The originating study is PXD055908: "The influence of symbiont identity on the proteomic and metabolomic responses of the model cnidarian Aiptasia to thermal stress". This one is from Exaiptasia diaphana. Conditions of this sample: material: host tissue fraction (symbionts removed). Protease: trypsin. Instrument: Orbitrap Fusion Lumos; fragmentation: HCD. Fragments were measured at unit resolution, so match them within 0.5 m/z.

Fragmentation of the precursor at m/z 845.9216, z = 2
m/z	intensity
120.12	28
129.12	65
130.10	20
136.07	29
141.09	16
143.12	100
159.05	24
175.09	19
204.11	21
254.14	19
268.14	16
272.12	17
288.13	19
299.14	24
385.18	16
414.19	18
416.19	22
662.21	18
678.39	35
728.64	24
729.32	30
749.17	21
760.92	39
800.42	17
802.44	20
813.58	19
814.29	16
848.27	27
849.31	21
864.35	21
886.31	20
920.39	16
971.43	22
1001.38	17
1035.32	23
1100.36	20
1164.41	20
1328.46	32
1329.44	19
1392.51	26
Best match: (cam)-IKDLEDEIM(ox)DLQR [high]
Modifications: carbamidomethylation on the N-terminus and oxidation on M9 | Elemental formula: C70H119N19O27S | Intensity explained: 34% | Backbone bonds with an ion: 9 of 12 | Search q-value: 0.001 | From protein: Uncharacterized protein (A0A913WWE5)
Ion assignments: y1 = 175.09; y3 = 416.19; y5 = 678.39; y7 = 920.39; y8 = 1035.32; y9 = 1164.41; y11 = 1392.51; y12++ = 760.92; b2 = 299.14; b3 = 414.19; a1 = 143.12